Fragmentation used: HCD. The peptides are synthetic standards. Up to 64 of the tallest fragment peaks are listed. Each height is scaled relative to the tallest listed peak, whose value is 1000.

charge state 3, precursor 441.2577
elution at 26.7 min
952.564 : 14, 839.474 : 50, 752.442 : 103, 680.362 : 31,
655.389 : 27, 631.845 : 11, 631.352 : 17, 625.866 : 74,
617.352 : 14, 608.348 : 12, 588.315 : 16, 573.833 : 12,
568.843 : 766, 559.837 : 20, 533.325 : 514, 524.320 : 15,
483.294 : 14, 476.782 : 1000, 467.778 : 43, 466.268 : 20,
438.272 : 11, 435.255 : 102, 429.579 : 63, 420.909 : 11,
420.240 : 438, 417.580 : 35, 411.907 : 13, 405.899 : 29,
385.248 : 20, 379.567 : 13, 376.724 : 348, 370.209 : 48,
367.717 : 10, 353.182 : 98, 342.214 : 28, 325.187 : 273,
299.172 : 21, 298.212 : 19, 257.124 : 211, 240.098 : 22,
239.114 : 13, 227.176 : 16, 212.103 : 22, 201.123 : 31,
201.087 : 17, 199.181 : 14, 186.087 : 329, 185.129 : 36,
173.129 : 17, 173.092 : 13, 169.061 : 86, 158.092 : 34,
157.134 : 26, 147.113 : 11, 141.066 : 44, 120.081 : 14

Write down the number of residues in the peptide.
The peptide is 13 residues long.

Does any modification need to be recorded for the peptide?
Nope.

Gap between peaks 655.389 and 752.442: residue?
The peaks are 97.053 apart, matching proline (P) with residue mass 97.053.

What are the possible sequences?
1) ANALLSPPRAPSK | near certain, 99%

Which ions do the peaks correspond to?
y1 = 147.113 | int AL-CO = 157.134 | a2 = 158.092 | b2-NH3 = 169.061 | int LS-CO = 173.129 | int AL = 185.129 | b2 = 186.087 | int LL-CO = 199.181 | int LS = 201.123 | int LL = 227.176 | b3-H2O = 239.114 | b3-NH3 = 240.098 | b3 = 257.124 | int ALL = 298.212 | int NAL = 299.172 | a4 = 342.214 | b4-NH3 = 353.182 | y7-H2O²⁺ = 367.717 | b4 = 370.209 | y7²⁺ = 376.724 | y11³⁺ = 379.567 | int ALLS = 385.248 | y12³⁺ = 417.580 | y8²⁺ = 420.240 | parent-H2O³⁺ = 435.255 | b5-NH3 = 466.268 | y9-H2O²⁺ = 467.778 | y9²⁺ = 476.782 | b5 = 483.294 | y10-H2O²⁺ = 524.320 | y10²⁺ = 533.325 | y11-H2O²⁺ = 559.837 | y11²⁺ = 568.843 | y12-NH3²⁺ = 617.352 | y12²⁺ = 625.866 | y6 = 655.389 | y7 = 752.442 | y8 = 839.474 | y9 = 952.564